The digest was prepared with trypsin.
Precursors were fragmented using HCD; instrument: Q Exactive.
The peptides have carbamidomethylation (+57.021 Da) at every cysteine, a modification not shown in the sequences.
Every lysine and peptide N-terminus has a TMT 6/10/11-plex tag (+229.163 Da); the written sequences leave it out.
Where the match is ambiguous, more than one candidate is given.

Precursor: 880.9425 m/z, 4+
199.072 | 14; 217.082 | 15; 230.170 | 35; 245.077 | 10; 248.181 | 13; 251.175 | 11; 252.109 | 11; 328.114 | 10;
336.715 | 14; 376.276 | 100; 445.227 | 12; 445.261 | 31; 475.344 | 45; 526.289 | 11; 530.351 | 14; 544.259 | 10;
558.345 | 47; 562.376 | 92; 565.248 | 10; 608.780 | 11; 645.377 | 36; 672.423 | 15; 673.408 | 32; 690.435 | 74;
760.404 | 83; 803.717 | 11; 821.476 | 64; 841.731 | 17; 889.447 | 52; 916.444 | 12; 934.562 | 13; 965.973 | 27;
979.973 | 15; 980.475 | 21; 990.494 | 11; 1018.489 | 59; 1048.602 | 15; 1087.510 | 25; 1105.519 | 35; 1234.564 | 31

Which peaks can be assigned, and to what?
y1 +K 376.28 | y2 +V 475.34 | y3 +S 562.38 | y4 +Q 690.44 | y5 +M 821.48 | y6 +L 934.56 | y7 +N 1048.60 | b2 +TN 445.26 | b3 +I 558.35 | b4 +S 645.38 | b5 +D 760.40 | b6 +E 889.45 | b7 +E 1018.49 | b8 +S 1105.52 | b9 +E 1234.56 | y4-H2O 672.42 | y4-NH3 673.41 | y4-H2O^2 336.72 | b8-H2O 1087.51 | a3 530.35 | a7 990.49 | ES-H2O internal 199.07 | ES internal 217.08 | DE internal 245.08 | HN internal 252.11 | cleaved tag 230.17

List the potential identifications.
1. TNISDEESEQATEM(+15.99)LVHNAQNLMQSVK, 0.90

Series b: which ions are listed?
b2, b3, b4, b5, b6, b7, b8 and b9.

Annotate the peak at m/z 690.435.
Ion: y4. m/z: 690.435. Corresponds to the last 4 residues (QSVK), charge 1+.